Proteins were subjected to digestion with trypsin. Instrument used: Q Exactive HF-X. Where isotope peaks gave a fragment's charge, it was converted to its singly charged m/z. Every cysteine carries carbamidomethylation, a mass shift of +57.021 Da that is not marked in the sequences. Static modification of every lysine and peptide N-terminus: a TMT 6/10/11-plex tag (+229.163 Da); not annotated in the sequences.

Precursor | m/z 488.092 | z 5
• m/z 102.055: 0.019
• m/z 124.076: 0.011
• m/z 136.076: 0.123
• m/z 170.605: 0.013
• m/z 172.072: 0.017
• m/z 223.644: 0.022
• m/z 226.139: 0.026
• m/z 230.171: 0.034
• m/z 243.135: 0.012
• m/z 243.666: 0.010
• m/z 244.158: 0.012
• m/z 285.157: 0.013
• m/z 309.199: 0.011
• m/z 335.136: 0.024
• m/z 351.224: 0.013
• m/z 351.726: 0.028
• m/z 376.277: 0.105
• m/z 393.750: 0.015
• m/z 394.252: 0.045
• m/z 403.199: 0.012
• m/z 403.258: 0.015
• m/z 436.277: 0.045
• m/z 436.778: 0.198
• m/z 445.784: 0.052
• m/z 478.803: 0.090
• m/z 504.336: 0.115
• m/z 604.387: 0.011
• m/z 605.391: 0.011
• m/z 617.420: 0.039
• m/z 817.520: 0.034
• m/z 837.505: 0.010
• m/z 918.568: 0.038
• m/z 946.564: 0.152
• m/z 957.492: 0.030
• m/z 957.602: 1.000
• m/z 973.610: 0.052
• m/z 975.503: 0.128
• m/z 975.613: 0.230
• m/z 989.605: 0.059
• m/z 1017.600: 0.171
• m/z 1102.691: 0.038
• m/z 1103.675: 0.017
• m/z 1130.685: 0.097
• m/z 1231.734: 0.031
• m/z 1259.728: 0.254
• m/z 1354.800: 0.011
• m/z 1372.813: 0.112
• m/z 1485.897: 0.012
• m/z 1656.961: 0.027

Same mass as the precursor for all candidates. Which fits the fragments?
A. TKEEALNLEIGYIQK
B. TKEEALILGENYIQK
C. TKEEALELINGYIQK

C, which is TKEEALELINGYIQK.

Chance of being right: 0.99
Identified fragments:
- 1259.728: b7
- 1017.600: b5
- 946.564: b4
- 136.076: imm Y
- 504.336: y2
- 1372.813: b8
- 376.277: y1
- 1130.685: b6
- 989.605: a5
- 617.420: y3
- 918.568: a4
- 1102.691: a6
- 817.520: b3
- 230.171: intact tag
- 1231.734: a7
- 1656.961: b11
- 335.136: int. NGY
- 102.055: imm E
- 285.157: int. ING
- 1485.897: b9
- 244.158: y2-NH3^2
- 1354.800: b8-H2O
- 837.505: y5